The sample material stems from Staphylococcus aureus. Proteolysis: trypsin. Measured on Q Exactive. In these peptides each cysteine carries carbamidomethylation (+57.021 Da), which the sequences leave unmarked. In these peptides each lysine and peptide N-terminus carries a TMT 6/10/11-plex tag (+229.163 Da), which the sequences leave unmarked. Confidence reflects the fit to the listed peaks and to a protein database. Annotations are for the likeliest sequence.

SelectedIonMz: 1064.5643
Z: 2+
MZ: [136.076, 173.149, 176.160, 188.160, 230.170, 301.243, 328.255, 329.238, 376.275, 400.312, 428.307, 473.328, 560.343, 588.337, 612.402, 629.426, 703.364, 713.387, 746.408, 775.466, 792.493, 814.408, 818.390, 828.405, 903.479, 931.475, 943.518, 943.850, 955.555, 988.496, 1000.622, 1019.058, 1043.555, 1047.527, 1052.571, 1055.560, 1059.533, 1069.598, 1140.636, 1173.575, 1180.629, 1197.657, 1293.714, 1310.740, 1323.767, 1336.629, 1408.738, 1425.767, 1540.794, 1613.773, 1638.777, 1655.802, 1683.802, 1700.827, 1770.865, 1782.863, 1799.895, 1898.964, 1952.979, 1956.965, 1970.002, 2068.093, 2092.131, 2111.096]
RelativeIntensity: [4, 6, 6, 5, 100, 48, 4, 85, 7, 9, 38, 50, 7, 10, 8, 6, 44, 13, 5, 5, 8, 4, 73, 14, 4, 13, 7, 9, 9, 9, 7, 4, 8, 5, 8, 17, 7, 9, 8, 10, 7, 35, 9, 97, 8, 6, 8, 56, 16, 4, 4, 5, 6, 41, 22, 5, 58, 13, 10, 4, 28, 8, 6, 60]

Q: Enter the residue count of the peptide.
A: It contains 14 residues.

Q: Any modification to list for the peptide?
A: No, there is none to report.

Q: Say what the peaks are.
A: 376.28 is y1 +K; 473.33 is y2 +P; 629.43 is y3 +R; 792.49 is y4 +Y; 955.56 is y5 +Y; 1069.60 is y6 +N; 1140.64 is y7 +A; 1197.66 is y8 +G; 1310.74 is y9 +I; 1425.77 is y10 +D; 713.39 is y10^2+; 1540.79 is y11 +D; 1700.83 is y12 +C; 1799.90 is y13 +V; 329.24 is b1 +V; 428.31 is b2 +V; 588.34 is b3 +C; 703.36 is b4 +D; 818.39 is b5 +D; 931.48 is b6 +I; 988.50 is b7 +G; 1059.53 is b8 +A; 1173.58 is b9 +N; 1336.63 is b10 +Y; 1655.80 is b12 +YR; 828.41 is b12^2+; 612.40 is y3-NH3; 775.47 is y4-NH3; 1052.57 is y6-NH3; 1180.63 is y8-NH3; 1293.71 is y9-NH3; 1408.74 is y10-NH3; 1683.80 is y12-NH3; 1782.86 is y13-NH3; 1638.78 is b12-NH3; 301.24 is a1; 400.31 is a2; 560.34 is a3; 903.48 is a6; 1055.56 is precursor-H2O^2+; 136.08 is imm(Y); 230.17 is intact tag

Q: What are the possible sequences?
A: VVCDDIGANYYRPK
Estimated probability: 99%

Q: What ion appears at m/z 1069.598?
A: That's y6 at m/z 1069.598, in other words the last 6 residues (NYYRPK), charge 1+.

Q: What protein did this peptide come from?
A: Coproporphyrin III ferrochelatase (cpfC, P64124), residues 274 to 287.

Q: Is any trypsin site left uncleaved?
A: It has none.